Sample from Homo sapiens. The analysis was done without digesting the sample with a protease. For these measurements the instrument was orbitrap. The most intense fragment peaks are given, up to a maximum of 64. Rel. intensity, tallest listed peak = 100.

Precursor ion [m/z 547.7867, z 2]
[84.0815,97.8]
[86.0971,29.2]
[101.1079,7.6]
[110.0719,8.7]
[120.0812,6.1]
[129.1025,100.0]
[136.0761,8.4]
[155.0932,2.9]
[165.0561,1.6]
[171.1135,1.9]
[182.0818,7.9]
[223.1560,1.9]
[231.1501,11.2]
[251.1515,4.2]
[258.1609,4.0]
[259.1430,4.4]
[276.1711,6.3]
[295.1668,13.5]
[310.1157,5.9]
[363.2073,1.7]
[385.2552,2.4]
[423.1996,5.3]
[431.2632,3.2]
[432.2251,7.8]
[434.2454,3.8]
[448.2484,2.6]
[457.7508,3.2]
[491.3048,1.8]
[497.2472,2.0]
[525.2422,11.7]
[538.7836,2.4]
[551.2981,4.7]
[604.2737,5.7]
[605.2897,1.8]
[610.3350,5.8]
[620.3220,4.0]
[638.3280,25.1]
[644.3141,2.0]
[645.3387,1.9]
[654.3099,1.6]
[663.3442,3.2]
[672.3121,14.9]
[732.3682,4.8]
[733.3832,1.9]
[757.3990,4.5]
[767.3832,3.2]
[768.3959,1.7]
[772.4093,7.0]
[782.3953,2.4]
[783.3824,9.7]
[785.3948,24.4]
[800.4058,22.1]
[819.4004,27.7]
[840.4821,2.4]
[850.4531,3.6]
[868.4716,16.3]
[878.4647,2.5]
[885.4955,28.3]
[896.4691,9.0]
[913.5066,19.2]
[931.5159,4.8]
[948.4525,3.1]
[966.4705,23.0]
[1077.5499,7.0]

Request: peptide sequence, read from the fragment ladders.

The precursor appears at m/z 547.7867 with charge 2+; its neutral mass is 1093.559 Da.

Starting from water plus a proton (19.018), the y series reads from the C-terminus:
y1 182.0818: +163.0640 = Y
y2 295.1668: +113.0850 = L/I
y3 432.2251: +137.0583 = H
y5 604.2737: +172.0486 = a mass that would fit D + G
y6 732.3682: +128.0945 = K
y7 819.4004: +87.0322 = S
y8 966.4705: +147.0701 = F
Step from the final y ion to the whole peptide (MH+): 128.10 = K

b series (read from the N-terminus; start 1.007, a proton):
b2 276.1711: +275.1638 = a mass that would fit F + K
b3 363.2073: +87.0362 = S
b ion 663.3442: +300.1369 = a mass that would fit H + Y, or N + W
b ion 800.4058: +137.0616 = H
Between the last b ion and the whole peptide (MH+ - H2O): 276.15 = a mass that would fit L/I + Y

Partial sequence: KFSK[gap 172.0486]HLY. L is written for L/I.

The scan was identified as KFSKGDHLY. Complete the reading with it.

172.0486 Da is GD, whose residues add up to 172.048.
The whole peptide comes to 1093.556 Da, against 1093.559 measured.

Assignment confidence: 99%
Interpreted peaks: y1 (182.0818); y2 (295.1668); y3 (432.2251); y5 (604.2737); y6 (732.3682); y7 (819.4004); y8 (966.4705); b2 (276.1711); b3 (363.2073); b6 (663.3442); b7 (800.4058); y8-H2O (948.4525); b2-H2O (258.1609); b2-NH3 (259.1430); b6-H2O (645.3387); b7-H2O (782.3953); b7-NH3 (783.3824); b8-NH3 (896.4691); b8-H2O(2+) (448.2484); a1 (101.1079); a7 (772.4093); p-H2O(2+) (538.7836); internal GDH (310.1157); internal GDHL (423.1996); immonium K-NH3 (84.0815); immonium L/I (86.0971); immonium H (110.0719); immonium F (120.0812); immonium Y (136.0761)